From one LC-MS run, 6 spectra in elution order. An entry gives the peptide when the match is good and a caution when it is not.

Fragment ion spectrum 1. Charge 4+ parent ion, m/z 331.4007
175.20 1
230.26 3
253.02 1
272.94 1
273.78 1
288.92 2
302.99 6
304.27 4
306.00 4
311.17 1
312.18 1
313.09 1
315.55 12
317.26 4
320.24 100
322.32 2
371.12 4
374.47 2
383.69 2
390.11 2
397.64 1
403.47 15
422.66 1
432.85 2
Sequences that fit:
* [+57.0215]-GPM[+15.9949]SHGSHFHR: 55%
* GPM[+15.9949]SH[+57.0215]GSHFHR: 10%
* GPM[+15.9949]SHGSH[+57.0215]FHR: 5%
Peak annotations (first sequence):
175.20 1 ?
230.26 3 y(3)++
253.02 1 ?
272.94 1 ?
273.78 1 ?
288.92 2 ?
302.99 6 ?
304.27 4 ?
306.00 4 ?
311.17 1 ?
312.18 1 ?
313.09 1 ?
315.55 12 ?
317.26 4 ?
320.24 100 b(6)++
322.32 2 y(8)+++
371.12 4 ?
374.47 2 ?
383.69 2 ?
390.11 2 ?
397.64 1 ?
403.47 15 y(10)+++
422.66 1 ?
432.85 2 ?

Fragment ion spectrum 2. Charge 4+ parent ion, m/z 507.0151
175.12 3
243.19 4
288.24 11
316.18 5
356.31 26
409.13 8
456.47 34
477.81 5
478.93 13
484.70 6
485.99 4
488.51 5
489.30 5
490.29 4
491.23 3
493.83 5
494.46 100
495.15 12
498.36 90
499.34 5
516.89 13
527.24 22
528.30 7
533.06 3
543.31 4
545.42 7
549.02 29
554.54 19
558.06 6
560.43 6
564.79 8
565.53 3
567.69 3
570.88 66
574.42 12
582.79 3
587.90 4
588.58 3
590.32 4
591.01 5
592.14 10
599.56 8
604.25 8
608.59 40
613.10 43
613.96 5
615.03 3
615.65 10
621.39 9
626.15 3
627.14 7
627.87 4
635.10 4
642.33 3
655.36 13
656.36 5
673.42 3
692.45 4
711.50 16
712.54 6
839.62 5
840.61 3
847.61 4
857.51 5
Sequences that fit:
* W[+15.9949]LNDGAKPTDTVHNILSK: 75%
Peak annotations:
175.12 3 a(1)+
243.19 4 ?
288.24 11 a(2)+
316.18 5 b(2)+
356.31 26 y(6)++
409.13 8 y(11)+++
456.47 34 y(8)++
477.81 5 ?
478.93 13 ?
484.70 6 ?
485.99 4 ?
488.51 5 ?
489.30 5 ?
490.29 4 ?
491.23 3 ?
493.83 5 ?
494.46 100 y(14)+++
495.15 12 ?
498.36 90 ?
499.34 5 ?
516.89 13 ?
527.24 22 ?
528.30 7 ?
533.06 3 ?
543.31 4 ?
545.42 7 b(4)+
549.02 29 b(10)-H2O++
554.54 19 ?
558.06 6 ?
560.43 6 ?
564.79 8 ?
565.53 3 ?
567.69 3 ?
570.88 66 y(16)+++
574.42 12 y(5)+
582.79 3 ?
587.90 4 ?
588.58 3 ?
590.32 4 ?
591.01 5 ?
592.14 10 ?
599.56 8 ?
604.25 8 ?
608.59 40 b(11)++ or y(17)+++
613.10 43 y(11)++
613.96 5 ?
615.03 3 ?
615.65 10 ?
621.39 9 ?
626.15 3 ?
627.14 7 ?
627.87 4 ?
635.10 4 ?
642.33 3 ?
655.36 13 b(6)-H2O+
656.36 5 ?
673.42 3 b(6)+
692.45 4 ?
711.50 16 y(6)+
712.54 6 ?
839.62 5 ?
840.61 3 ?
847.61 4 ?
857.51 5 ?

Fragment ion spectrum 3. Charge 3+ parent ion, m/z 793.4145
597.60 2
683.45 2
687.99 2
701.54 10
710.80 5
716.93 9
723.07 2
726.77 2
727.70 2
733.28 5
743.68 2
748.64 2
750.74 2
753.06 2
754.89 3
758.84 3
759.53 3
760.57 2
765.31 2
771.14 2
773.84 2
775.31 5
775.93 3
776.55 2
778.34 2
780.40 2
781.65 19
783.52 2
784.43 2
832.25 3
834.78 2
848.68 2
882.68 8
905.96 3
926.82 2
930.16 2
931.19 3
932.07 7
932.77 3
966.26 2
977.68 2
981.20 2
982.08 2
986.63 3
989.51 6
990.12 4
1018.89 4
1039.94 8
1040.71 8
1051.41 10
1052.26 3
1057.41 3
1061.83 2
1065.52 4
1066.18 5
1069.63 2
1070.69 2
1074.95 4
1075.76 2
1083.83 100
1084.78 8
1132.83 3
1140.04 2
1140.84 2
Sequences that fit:
* VLSTDVTNSH[+57.0215]DINELYLFLK: 35%
* VLSTDVTNSHDINE[+57.0215]LYLFLK: 20%
* VLSTDVTNSHD[+57.0215]INELYLFLK: 10%
Peak annotations (first sequence):
597.60 2 ?
683.45 2 y(5)+
687.99 2 ?
701.54 10 ?
710.80 5 ?
716.93 9 y(18)-H2O+++
723.07 2 ?
726.77 2 ?
727.70 2 ?
733.28 5 ?
743.68 2 ?
748.64 2 ?
750.74 2 ?
753.06 2 ?
754.89 3 ?
758.84 3 ?
759.53 3 ?
760.57 2 ?
765.31 2 ?
771.14 2 ?
773.84 2 ?
775.31 5 ?
775.93 3 ?
776.55 2 ?
778.34 2 ?
780.40 2 ?
781.65 19 ?
783.52 2 ?
784.43 2 ?
832.25 3 ?
834.78 2 ?
848.68 2 ?
882.68 8 ?
905.96 3 ?
926.82 2 ?
930.16 2 ?
931.19 3 ?
932.07 7 y(15)++
932.77 3 ?
966.26 2 ?
977.68 2 ?
981.20 2 ?
982.08 2 ?
986.63 3 ?
989.51 6 y(16)++
990.12 4 ?
1018.89 4 ?
1039.94 8 ?
1040.71 8 ?
1051.41 10 b(18)-H2O++ or b(18)-NH3++
1052.26 3 ?
1057.41 3 ?
1061.83 2 ?
1065.52 4 ?
1066.18 5 ?
1069.63 2 ?
1070.69 2 ?
1074.95 4 ?
1075.76 2 ?
1083.83 100 y(18)++
1084.78 8 ?
1132.83 3 ?
1140.04 2 ?
1140.84 2 ?

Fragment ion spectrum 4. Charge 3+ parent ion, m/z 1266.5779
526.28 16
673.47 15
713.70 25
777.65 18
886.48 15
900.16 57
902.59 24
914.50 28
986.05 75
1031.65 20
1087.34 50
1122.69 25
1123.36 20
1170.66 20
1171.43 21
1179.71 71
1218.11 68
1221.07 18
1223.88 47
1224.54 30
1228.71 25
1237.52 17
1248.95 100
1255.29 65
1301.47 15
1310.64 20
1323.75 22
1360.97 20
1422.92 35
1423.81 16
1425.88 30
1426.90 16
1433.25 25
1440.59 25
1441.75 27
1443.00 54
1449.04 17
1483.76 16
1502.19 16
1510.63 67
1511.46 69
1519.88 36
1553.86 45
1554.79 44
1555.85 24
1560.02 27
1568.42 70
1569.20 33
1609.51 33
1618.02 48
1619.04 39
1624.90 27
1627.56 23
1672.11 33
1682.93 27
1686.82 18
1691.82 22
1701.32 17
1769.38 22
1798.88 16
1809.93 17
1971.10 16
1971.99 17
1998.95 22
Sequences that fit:
* EGYNVVDHYTYVLASDGDLMEGISHEAASFAGHNK at M+1: 40%
Peak annotations:
526.28 16 y(5)+
673.47 15 y(6)+
713.70 25 y(14)++
777.65 18 b(13)++
886.48 15 a(8)+
900.16 57 y(17)++
902.59 24 y(9)+
914.50 28 b(8)+
986.05 75 y(19)++
1031.65 20 y(10)+
1087.34 50 y(21)++
1122.69 25 y(22)++
1123.36 20 ?
1170.66 20 ?
1171.43 21 ?
1179.71 71 ?
1218.11 68 ?
1221.07 18 ?
1223.88 47 ?
1224.54 30 ?
1228.71 25 y(24)++
1237.52 17 ?
1248.95 100 ?
1255.29 65 ?
1301.47 15 ?
1310.64 20 ?
1323.75 22 ?
1360.97 20 y(26)++
1422.92 35 ?
1423.81 16 ?
1425.88 30 y(14)+
1426.90 16 y(14)+ M+1
1433.25 25 y(27)-H2O++
1440.59 25 b(12)+
1441.75 27 ?
1443.00 54 ?
1449.04 17 ?
1483.76 16 b(27)++
1502.19 16 ?
1510.63 67 ?
1511.46 69 ?
1519.88 36 ?
1553.86 45 b(13)+
1554.79 44 y(15)+
1555.85 24 y(15)+ M+1
1560.02 27 ?
1568.42 70 y(29)++
1569.20 33 ?
1609.51 33 ?
1618.02 48 y(30)++
1619.04 39 ?
1624.90 27 b(14)+
1627.56 23 ?
1672.11 33 b(31)++
1682.93 27 ?
1686.82 18 ?
1691.82 22 ?
1701.32 17 ?
1769.38 22 ?
1798.88 16 y(17)+ or a(16)+
1809.93 17 b(16)-NH3+
1971.10 16 y(19)+
1971.99 17 y(19)+ M+1
1998.95 22 b(18)+

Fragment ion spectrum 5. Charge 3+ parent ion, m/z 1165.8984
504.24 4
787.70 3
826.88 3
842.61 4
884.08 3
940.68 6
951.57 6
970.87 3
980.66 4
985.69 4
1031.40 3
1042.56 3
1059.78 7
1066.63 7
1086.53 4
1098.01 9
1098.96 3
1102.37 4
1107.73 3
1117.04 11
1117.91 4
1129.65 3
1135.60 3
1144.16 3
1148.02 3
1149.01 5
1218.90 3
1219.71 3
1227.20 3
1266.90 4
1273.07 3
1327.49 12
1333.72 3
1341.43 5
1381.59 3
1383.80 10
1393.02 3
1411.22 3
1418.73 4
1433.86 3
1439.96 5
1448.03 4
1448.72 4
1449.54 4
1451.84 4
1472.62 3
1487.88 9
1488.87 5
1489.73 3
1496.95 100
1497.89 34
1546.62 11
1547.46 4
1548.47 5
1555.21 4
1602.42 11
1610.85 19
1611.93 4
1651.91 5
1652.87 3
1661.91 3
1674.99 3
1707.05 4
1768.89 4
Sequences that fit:
* FKEVPELTDEIAN[+0.9840]ELDAEANTVDEYKENLR: 60%
* FKEVPELTDEIANELDAEAN[+0.9840]TVDEYKENLR: 35%
Protein match: Trigger factor (tig, A6QHK9)
Peak annotations (first sequence):
504.24 4 ?
787.70 3 ?
826.88 3 ?
842.61 4 ?
884.08 3 y(15)++
940.68 6 y(16)++
951.57 6 y(7)+
970.87 3 ?
980.66 4 ?
985.69 4 ?
1031.40 3 ?
1042.56 3 b(9)-NH3+
1059.78 7 b(9)+
1066.63 7 y(8)+
1086.53 4 ?
1098.01 9 y(19)++
1098.96 3 ?
1102.37 4 ?
1107.73 3 ?
1117.04 11 y(29)+++
1117.91 4 ?
1129.65 3 ?
1135.60 3 ?
1144.16 3 ?
1148.02 3 ?
1149.01 5 ?
1218.90 3 ?
1219.71 3 ?
1227.20 3 ?
1266.90 4 ?
1273.07 3 ?
1327.49 12 y(23)++
1333.72 3 ?
1341.43 5 ?
1381.59 3 ?
1383.80 10 y(24)++
1393.02 3 ?
1411.22 3 ?
1418.73 4 ?
1433.86 3 y(12)-H2O+
1439.96 5 ?
1448.03 4 ?
1448.72 4 ?
1449.54 4 ?
1451.84 4 y(12)+
1472.62 3 ?
1487.88 9 b(13)+
1488.87 5 b(13)+ M+1
1489.73 3 ?
1496.95 100 y(26)++
1497.89 34 ?
1546.62 11 y(27)++
1547.46 4 ?
1548.47 5 ?
1555.21 4 ?
1602.42 11 ?
1610.85 19 y(28)++
1611.93 4 ?
1651.91 5 y(14)+
1652.87 3 y(14)+ M+1
1661.91 3 ?
1674.99 3 y(29)++
1707.05 4 ?
1768.89 4 ?

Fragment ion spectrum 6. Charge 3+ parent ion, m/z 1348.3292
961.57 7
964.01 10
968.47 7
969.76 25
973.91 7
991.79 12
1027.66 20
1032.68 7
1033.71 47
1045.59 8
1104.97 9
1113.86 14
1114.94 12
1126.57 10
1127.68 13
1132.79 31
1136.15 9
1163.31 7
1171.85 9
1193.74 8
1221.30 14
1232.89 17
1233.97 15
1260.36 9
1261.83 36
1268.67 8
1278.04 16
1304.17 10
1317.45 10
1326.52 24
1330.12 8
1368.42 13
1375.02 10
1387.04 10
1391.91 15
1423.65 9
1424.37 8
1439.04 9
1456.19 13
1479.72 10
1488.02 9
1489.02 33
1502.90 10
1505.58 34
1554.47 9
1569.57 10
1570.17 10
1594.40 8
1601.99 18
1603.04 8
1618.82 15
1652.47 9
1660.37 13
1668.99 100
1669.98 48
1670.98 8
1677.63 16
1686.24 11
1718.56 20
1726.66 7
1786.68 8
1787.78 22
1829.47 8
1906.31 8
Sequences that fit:
* TIEQAEALNNIMSELDRN[+0.9840]IDAVINIEVPEEELM[+15.9949]NR: 55%
* TIEQAEALNN[+0.9840]IMSELDRNIDAVINIEVPEEELM[+15.9949]NR: 10%
* TIEQAEALN[+0.9840]NIMSELDRNIDAVINIEVPEEELM[+15.9949]NR: 10%
Peak annotations (first sequence):
961.57 7 ?
964.01 10 ?
968.47 7 ?
969.76 25 ?
973.91 7 ?
991.79 12 ?
1027.66 20 ?
1032.68 7 ?
1033.71 47 y(8)+
1045.59 8 ?
1104.97 9 ?
1113.86 14 ?
1114.94 12 ?
1126.57 10 ?
1127.68 13 ?
1132.79 31 y(9)+
1136.15 9 ?
1163.31 7 b(21)-H2O++
1171.85 9 ?
1193.74 8 y(20)++
1221.30 14 ?
1232.89 17 ?
1233.97 15 ?
1260.36 9 ?
1261.83 36 y(10)+
1268.67 8 ?
1278.04 16 ?
1304.17 10 ?
1317.45 10 ?
1326.52 24 b(24)-H2O++
1330.12 8 ?
1368.42 13 ?
1375.02 10 y(11)+
1387.04 10 ?
1391.91 15 b(25)++
1423.65 9 ?
1424.37 8 ?
1439.04 9 ?
1456.19 13 ?
1479.72 10 ?
1488.02 9 ?
1489.02 33 y(12)+
1502.90 10 ?
1505.58 34 ?
1554.47 9 b(28)++
1569.57 10 ?
1570.17 10 ?
1594.40 8 y(27)++
1601.99 18 y(13)+
1603.04 8 y(13)+ M+1
1618.82 15 ?
1652.47 9 ?
1660.37 13 ?
1668.99 100 ?
1669.98 48 ?
1670.98 8 ?
1677.63 16 ?
1686.24 11 ?
1718.56 20 ?
1726.66 7 ?
1786.68 8 y(31)++
1787.78 22 ?
1829.47 8 ?
1906.31 8 y(33)-H2O++

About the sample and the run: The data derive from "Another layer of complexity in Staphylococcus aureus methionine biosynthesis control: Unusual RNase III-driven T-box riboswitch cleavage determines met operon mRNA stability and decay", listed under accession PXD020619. Origin (species): Staphylococcus aureus subsp. aureus str. Newman. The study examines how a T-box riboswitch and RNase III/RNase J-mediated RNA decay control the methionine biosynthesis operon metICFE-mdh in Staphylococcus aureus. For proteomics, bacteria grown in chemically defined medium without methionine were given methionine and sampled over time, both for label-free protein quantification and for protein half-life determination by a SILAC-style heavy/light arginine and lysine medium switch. The sample: strain: Newman; material: cells; medium: chemically defined medium without methionine; treatment: methionine addition after methionine deprivation; dose: 10 mM methionine; time: 60 min after methionine addition; method: Orbitrap Elite, label-free. Protease: trypsin. Frag. method: CID. Fragment masses are of low resolution, good to about 0.5 m/z.